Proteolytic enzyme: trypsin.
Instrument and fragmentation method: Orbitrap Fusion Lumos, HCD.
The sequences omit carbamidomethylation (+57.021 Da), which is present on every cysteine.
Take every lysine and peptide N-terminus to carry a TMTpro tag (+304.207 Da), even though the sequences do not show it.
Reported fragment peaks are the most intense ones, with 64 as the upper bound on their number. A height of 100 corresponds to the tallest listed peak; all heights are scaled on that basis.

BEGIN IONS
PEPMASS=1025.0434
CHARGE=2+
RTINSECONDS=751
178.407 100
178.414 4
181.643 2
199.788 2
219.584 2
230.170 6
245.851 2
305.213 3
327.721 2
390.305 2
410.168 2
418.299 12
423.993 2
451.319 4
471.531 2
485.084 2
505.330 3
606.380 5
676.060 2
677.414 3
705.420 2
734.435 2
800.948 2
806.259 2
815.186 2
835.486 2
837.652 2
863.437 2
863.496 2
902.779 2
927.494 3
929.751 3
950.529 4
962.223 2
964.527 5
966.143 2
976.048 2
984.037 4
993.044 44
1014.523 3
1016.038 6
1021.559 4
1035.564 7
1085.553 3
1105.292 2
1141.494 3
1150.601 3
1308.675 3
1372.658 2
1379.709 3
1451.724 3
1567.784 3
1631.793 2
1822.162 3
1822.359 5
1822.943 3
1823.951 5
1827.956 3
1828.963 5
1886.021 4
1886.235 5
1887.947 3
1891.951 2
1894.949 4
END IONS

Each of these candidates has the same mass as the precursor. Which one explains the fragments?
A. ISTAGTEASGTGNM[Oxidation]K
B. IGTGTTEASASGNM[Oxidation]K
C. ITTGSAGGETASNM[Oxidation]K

Candidate A, ISTAGTEASGTGNM[Oxidation]K.

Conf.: 99%
Assigned peaks: whole tag 305.213; a1 390.305; b1 418.299; y1 451.319; b2 505.330; b3 606.380; b4 677.414; y4-64 705.420; b5 734.435; b6 835.486; y6-64 863.496; y6 927.494; b7 964.527; parent-64(2+) 993.044; y7 1014.523; parent-18(2+) 1016.038; y8-64 1021.559; b8 1035.564; y8 1085.553; y9-64 1150.601; y11-64 1308.675; y11 1372.658; y12-64 1379.709; b13 1451.724; y14-64 1567.784; y14 1631.793